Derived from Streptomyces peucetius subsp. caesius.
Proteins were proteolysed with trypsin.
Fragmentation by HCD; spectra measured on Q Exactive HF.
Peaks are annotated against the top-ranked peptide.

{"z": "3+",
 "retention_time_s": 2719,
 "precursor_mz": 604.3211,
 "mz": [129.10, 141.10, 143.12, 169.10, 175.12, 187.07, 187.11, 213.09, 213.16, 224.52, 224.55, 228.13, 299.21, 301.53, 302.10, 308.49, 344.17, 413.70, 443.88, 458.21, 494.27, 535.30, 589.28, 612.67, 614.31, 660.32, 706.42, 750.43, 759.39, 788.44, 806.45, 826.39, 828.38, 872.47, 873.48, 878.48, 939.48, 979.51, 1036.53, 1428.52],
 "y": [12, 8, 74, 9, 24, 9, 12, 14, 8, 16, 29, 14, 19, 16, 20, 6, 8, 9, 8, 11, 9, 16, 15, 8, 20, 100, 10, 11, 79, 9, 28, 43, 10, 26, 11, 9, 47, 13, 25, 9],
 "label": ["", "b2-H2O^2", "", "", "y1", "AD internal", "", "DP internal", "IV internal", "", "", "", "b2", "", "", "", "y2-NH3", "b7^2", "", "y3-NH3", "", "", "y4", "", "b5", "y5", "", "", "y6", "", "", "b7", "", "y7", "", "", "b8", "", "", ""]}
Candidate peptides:
1. LK(cam)EADPDIIVANNWR (prob. 45%)
2. (cam)-LKEADPDIIVANNWR (prob. 25%)
Same sequence; the site is what is uncertain.
Precursor neutral mass: 1809.941 Da